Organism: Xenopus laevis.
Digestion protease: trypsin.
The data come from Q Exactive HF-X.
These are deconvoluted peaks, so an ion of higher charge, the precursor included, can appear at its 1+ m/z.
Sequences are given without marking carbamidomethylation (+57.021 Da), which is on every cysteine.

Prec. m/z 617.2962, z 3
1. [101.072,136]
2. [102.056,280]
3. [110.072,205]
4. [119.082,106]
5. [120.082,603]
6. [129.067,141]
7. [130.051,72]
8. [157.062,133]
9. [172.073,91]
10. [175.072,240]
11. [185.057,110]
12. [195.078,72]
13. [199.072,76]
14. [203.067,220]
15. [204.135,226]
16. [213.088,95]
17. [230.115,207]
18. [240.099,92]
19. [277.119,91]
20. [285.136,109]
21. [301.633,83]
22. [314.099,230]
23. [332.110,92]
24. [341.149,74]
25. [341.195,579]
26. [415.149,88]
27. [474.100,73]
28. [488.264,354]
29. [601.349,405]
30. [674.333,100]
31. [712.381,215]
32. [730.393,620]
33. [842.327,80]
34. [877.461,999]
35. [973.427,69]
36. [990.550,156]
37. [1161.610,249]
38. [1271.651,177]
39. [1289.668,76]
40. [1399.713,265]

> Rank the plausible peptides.
N[+0.9840]SETQQGNIFELFHGK
Conf.: secure
Next best: -

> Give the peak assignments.
101.072 immonium Q; 102.056 immonium E; 110.072 immonium H; 120.082 immonium F; 172.073 int GN; 175.072 a2; 185.057 b2-H2O; 203.067 b2; 204.135 y2; 230.115 int TQ; 277.119 int FE; 285.136 int FH; 314.099 b3-H2O; 332.110 b3; 341.195 y3; 415.149 b4-H2O; 488.264 y4; 601.349 y5; 712.381 y6-H2O; 730.393 y6; 842.327 b8-H2O; 877.461 y7; 973.427 b9; 990.550 y8; 1161.610 y10; 1271.651 y11-H2O; 1289.668 y11; 1399.713 y12-H2O

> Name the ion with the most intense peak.
m/z 877.461 is identified as y7, representing the last 7 residues (FELFHGK), charge 1+.

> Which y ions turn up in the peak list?
y2, y3, y4, y5, y6, y7, y8, y10 and y11.

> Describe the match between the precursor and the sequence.
A theoretical m/z of 617.2954 puts the error at +1.4 ppm.

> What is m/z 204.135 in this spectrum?
For m/z 204.135, the assignment is y2: the last 2 residues (GK), charge 1+.